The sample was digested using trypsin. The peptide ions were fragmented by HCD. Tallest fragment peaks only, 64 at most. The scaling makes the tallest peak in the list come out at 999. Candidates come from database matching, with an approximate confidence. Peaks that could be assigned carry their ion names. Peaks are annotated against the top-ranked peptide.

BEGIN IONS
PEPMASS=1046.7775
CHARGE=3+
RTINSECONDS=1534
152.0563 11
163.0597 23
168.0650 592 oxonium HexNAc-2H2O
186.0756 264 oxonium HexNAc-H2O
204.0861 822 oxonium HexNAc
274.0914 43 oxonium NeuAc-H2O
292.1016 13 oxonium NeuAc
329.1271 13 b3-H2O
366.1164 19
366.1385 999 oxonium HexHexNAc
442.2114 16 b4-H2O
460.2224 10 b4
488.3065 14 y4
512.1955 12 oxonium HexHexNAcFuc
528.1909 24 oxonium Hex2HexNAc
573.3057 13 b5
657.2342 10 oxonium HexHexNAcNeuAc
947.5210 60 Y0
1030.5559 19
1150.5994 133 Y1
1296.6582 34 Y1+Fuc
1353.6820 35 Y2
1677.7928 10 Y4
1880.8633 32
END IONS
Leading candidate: N(HexNAc4Hex4Fuc1NeuAc2)MTLLVEK as its M+2 isotope, 0.90
Modified residues: an N-glycan of composition HexNAc4Hex4Fuc1NeuAc2 on N1 | Monoisotopic mass: 3135.2933 Da | Bond coverage: 2 of 7 | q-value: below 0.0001 | Precursor neutral mass: 3137.311 Da (M+2 peak)